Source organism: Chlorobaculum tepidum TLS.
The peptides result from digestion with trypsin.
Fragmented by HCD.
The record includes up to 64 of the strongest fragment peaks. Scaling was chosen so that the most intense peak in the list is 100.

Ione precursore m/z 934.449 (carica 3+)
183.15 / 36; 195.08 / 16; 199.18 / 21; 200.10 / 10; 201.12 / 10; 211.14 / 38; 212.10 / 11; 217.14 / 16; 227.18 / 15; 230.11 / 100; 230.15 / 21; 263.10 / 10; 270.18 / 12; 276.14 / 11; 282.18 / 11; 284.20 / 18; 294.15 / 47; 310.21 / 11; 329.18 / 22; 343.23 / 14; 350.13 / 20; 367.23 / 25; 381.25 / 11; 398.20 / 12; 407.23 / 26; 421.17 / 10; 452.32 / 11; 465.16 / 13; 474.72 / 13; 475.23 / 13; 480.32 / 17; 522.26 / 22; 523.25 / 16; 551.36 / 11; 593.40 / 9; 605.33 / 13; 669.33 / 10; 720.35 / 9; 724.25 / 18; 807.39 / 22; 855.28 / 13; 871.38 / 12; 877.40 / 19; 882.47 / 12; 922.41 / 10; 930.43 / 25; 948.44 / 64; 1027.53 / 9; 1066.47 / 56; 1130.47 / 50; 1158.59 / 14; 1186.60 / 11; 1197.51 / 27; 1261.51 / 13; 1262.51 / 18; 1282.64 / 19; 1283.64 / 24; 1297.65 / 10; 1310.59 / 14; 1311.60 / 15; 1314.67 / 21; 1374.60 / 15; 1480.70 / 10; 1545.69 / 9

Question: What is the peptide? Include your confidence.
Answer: TQVSFDAQAPLVGILMGSDSDFDIM[+15.9949]K, confident, 99%

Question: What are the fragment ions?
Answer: b2-H2O 212.10 | b2 230.11 | y2-CH4SO 230.15 | internal LVG 270.18 | y2-H2O 276.14 | internal APL 282.18 | internal GIL 284.20 | y2 294.15 | internal PLV 310.21 | b3 329.18 | y3-CH4SO 343.23 | internal SFD 350.13 | internal PLVG 367.23 | internal APLV 381.25 | b4-H2O 398.20 | y3 407.23 | internal SFDA 421.17 | internal DSDF 465.16 | internal PLVGI 480.32 | y4 522.26 | y5-CH4SO 605.33 | y5 669.33 | y7-CH4SO 807.39 | y7 871.38 | b8 877.40 | y8-CH4SO 922.41 | b9-H2O 930.43 | b9 948.44 | y10-CH4SO 1066.47 | y10 1130.47 | b11 1158.59 | y11-CH4SO 1197.51 | y11 1261.51 | y11 isotope 1262.51 | y12-CH4SO 1310.59 | y12-CH4SO isotope 1311.60 | b13 1314.67 | y12 1374.60 | y14-CH4SO 1480.70

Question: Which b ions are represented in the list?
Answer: b2, b3, b8, b9, b11 and b13.

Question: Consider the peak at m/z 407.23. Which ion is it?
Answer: m/z: 407.23 | Ion: y3 | Description: the last 3 residues (IMK), charge 1+

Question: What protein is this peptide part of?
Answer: N5-carboxyaminoimidazole ribonucleotide mutase (purE, Q8KFF6), residues 2 to 27.

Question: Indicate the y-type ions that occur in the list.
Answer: y2, y3, y4, y5, y7, y10, y11 and y12.